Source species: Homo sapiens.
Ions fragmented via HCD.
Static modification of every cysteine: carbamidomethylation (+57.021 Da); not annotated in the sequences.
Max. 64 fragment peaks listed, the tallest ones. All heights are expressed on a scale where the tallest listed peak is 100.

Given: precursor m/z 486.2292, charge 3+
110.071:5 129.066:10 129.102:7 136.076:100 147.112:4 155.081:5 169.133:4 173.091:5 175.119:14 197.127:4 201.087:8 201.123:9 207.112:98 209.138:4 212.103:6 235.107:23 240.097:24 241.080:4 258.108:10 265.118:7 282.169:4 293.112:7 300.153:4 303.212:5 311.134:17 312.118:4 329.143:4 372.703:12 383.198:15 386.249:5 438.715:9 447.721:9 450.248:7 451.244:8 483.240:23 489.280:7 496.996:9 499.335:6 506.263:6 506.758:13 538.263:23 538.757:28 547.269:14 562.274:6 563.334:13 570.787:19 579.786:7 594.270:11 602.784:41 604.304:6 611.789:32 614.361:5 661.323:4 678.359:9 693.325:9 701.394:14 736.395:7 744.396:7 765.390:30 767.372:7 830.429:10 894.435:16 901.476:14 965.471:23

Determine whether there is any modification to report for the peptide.
Yes, as follows: oxidation on M10.

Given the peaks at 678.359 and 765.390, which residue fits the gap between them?
The gap is 87.031, which matches serine (S), residue mass 87.032.

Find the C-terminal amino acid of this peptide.
Arginine, R.

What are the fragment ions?
| m/z | ion |
|---|---|
| 136.076 | Imm-Y |
| 173.091 | internal-AE-CO |
| 175.119 | y1 |
| 201.087 | internal-AE |
| 207.112 | a2 |
| 235.107 | b2 |
| 240.097 | internal-EQ-H2O |
| 258.108 | internal-EQ |
| 265.118 | internal-YE-CO |
| 282.169 | y4++ |
| 293.112 | internal-YE |
| 303.212 | y2 |
| 311.134 | internal-EQA-H2O |
| 329.143 | internal-EQA |
| 383.198 | y6++ |
| 386.249 | y3-CH4SO |
| 438.715 | y7-H2O++ |
| 447.721 | y7++ |
| 450.248 | y3 |
| 483.240 | y8++ |
| 499.335 | y4-CH4SO |
| 538.263 | y9-H2O++ |
| 538.757 | y9-NH3++ |
| 547.269 | y9++ |
| 563.334 | y4 |
| 579.786 | y10-CH4SO++ |
| 602.784 | y10-H2O++ |
| 611.789 | y10++ |
| 614.361 | y5-CH4SO |
| 661.323 | y11-CH4SO++ |
| 678.359 | y5 |
| 693.325 | y11++ |
| 701.394 | y6-CH4SO |
| 765.390 | y6 |
| 894.435 | y7 |
| 901.476 | y8-CH4SO |
| 965.471 | y8 |

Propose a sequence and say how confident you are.
- AYEQAESDIM(ox)KR	high

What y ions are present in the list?
y1, y2, y3, y4, y5, y6, y7, y8, y9, y10 and y11.